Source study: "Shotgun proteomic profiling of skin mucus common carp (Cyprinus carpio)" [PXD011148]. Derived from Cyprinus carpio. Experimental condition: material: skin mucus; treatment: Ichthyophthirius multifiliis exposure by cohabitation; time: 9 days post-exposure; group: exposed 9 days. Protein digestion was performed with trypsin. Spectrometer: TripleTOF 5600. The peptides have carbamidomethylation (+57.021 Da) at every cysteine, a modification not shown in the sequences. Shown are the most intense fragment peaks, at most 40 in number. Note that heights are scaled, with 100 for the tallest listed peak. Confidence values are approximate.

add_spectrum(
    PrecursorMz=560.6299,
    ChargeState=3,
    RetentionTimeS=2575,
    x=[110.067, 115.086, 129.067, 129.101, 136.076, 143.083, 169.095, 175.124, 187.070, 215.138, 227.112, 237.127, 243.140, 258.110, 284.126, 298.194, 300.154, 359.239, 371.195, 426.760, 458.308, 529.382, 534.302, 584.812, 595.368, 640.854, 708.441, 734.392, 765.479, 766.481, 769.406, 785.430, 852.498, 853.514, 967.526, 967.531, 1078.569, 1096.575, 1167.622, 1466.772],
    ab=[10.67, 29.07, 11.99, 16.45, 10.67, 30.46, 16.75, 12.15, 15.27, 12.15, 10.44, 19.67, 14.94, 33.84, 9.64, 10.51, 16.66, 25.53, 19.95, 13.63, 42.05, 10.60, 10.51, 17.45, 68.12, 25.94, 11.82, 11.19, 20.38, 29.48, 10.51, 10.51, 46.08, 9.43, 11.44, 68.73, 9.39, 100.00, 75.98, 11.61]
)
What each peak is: y3 359.239 | y4 458.308 | y5 595.368 | y6 708.441 | y7 765.479 | y8 852.498 | y8 2+ 426.760 | y9 967.531 | y10 1096.575 | y11 1167.622 | y12 2+ 640.854 | y14 1466.772 | y15 2+ 769.406 | b2 143.083 | y10-H2O 1078.569 | a2 115.086 | AG internal 129.067 | AGE internal 258.110 | GEL internal 300.154 | AGEL internal 371.195
Top hit: AAAGELAEDSGLHVLAR
Assignment confidence: 0.99
Matched intensity: 71%
Bond coverage: 12 of 16
Measured neutral mass: 1678.868 Da